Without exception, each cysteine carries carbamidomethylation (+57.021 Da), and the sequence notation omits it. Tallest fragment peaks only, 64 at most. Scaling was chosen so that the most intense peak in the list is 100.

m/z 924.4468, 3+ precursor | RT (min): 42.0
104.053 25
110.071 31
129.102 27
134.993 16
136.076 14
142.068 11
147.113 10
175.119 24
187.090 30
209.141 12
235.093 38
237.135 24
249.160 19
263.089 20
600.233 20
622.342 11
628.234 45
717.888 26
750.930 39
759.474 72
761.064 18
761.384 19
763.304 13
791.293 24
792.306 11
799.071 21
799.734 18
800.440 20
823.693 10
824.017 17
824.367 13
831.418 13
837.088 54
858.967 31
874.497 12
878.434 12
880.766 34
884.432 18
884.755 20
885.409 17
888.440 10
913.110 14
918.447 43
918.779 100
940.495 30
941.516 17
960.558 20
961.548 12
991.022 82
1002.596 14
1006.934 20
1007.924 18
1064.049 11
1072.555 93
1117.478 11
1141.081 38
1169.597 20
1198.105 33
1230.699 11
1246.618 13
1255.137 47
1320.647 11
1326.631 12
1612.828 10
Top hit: MMNGGHYTYSENRVEKDGLILTSR
Est. probability: 0.99
Elemental formula: C117H187N35O39S2; Error: +0.7 ppm; Share of listed intensity explained: 67%; Bond coverage: 15 of 23; Protein match: Parkinson disease protein 7 (PARK7, Q99497); Species: Homo sapiens; Precursor neutral mass: 2770.319 Da; Order not shown by the fragments: S10-E11, N12-R13, V14-E15, G18-S23
Identified fragments: imm. M = 104.053, imm. H = 110.071, imm. Y = 136.076, y1+ = 175.119, a2+ = 235.093, b2+ = 263.089, b6+ = 628.234, y13++ = 750.930, y7+ = 759.474, a7+ = 763.304, b7+ = 791.293, y21+++ = 799.071, y22+++ = 837.088, y15++ = 858.967, y8+ = 874.497, y23+++ = 880.766, prec-H2O+++ = 918.447, prec-NH3+++ = 918.779, y16++ = 940.495, y17++ = 991.022, y9+ = 1002.596, b17++ = 1006.934, y18-NH3++ = 1064.049, y18++ = 1072.555, y19++ = 1141.081, y20++ = 1169.597, y21++ = 1198.105, y11+ = 1230.699, y22-NH3++ = 1246.618, y22++ = 1255.137, y23++ = 1320.647

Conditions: The sample was obtained from Homo sapiens. Conditions of this sample: run type: fraction series; material: ureter tissue; clinical group: healthy; extract: whole tissue protein extract, OFFGel isoelectric focusing prefractionation, tryptic digest; method: Q Exactive, 120 min reversed-phase gradient, DDA; fraction: OFFGel fraction 6. The peptides come from proteins digested with trypsin. Frag. method: HCD.